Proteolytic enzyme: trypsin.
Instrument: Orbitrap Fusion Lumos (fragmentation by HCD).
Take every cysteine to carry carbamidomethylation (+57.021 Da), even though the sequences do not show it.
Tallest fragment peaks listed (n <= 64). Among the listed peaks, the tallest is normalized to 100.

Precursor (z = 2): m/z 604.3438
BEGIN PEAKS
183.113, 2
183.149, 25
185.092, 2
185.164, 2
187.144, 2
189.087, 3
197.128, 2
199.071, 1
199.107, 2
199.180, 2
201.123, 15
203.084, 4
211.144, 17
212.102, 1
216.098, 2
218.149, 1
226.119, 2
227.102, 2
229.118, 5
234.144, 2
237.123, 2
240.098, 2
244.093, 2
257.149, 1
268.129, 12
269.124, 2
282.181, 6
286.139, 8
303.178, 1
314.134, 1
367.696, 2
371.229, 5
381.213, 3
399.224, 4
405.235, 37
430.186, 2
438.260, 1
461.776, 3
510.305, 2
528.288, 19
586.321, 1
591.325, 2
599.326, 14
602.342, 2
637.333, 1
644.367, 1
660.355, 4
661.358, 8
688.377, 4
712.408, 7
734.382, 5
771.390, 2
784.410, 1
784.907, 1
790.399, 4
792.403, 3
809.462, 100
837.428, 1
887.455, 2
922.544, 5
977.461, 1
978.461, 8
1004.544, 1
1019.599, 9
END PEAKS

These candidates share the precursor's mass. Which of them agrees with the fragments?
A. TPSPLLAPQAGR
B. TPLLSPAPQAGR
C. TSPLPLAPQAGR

Choose C, TSPLPLAPQAGR. Match counts for b and y ions: 8 for A, 4 for B and 13 for C.

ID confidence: 99%
Identified fragments: int. PL-CO 183.149, int. SP 185.092, b2 189.087, int. PL 211.144, int. PQ 226.119, b3-H2O 268.129, int. PLA 282.181, b3 286.139, y3 303.178, a4 371.229, b4-H2O 381.213, b4 399.224, y8²⁺ 405.235, y9²⁺ 461.776, y10²⁺ 510.305, y5 528.288, y6 599.326, y7 712.408, y8 809.462, y9 922.544, y10 1019.599